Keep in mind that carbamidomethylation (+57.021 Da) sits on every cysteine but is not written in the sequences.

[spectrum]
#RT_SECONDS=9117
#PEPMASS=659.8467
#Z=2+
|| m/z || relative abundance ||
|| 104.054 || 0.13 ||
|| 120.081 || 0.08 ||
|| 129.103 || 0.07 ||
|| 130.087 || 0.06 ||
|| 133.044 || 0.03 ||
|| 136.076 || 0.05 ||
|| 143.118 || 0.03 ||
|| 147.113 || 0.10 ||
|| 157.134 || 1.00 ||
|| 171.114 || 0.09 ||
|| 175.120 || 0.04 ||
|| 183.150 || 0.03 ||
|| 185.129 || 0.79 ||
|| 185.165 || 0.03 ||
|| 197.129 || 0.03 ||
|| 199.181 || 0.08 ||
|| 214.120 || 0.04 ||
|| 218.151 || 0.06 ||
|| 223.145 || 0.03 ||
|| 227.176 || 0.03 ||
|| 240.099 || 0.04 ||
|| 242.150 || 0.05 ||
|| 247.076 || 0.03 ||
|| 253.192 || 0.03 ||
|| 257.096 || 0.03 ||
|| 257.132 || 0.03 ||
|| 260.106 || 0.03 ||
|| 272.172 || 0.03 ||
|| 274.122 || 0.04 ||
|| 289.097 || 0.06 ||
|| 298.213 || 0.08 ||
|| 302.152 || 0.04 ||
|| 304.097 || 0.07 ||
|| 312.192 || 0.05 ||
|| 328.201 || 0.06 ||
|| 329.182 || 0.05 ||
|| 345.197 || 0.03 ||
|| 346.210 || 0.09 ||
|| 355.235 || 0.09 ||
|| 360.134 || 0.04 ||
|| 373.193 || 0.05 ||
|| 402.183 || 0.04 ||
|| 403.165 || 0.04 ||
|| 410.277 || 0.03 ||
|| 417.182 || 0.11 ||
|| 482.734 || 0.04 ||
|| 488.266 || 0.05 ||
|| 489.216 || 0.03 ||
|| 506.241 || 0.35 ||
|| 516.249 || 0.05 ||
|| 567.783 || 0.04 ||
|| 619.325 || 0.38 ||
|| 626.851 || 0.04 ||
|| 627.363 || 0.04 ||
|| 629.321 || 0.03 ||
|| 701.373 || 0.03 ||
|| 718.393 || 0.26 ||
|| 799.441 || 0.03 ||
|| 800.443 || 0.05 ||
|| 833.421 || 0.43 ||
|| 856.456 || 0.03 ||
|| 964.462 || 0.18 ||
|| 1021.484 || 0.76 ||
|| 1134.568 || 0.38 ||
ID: AILGMDVLCQAK 99%
Mods: only the fixed ones; Formula: C56H99N15O17S2; Theoretical neutral mass: 1317.6785 Da; Intensity explained: 86%; Stretches of unproven order: A1-I2
Explained peaks: {"147.113": "y1", "218.151": "y2", "346.210": "y3", "506.241": "y4", "619.325": "y5", "718.393": "y6", "833.421": "y7", "964.462": "y8", "482.734": "y8++", "1021.484": "y9", "1134.568": "y10", "567.783": "y10++", "185.129": "b2", "298.213": "b3", "355.235": "b4", "129.103": "y1-H2O", "130.087": "y1-NH3", "328.201": "y3-H2O", "329.182": "y3-NH3", "489.216": "y4-NH3", "701.373": "y6-NH3", "157.134": "a2", "143.118": "int LG-CO", "171.114": "int LG", "199.181": "int IL-CO", "227.176": "int IL", "247.076": "int MD", "274.122": "int LC", "289.097": "int CQ", "302.152": "int LGM", "304.097": "int GMD", "360.134": "int CQA", "373.193": "int VLC", "402.183": "int LCQ", "403.165": "int GMDV", "417.182": "int LGMD", "104.054": "Imm-M", "133.044": "Imm-C(cam)"}

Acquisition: The sample material stems from Homo sapiens. Sample conditions: material: colorectal tissue, microdissected cells (FFPE); clinical group: adenoma. MS/MS fragmentation: HCD.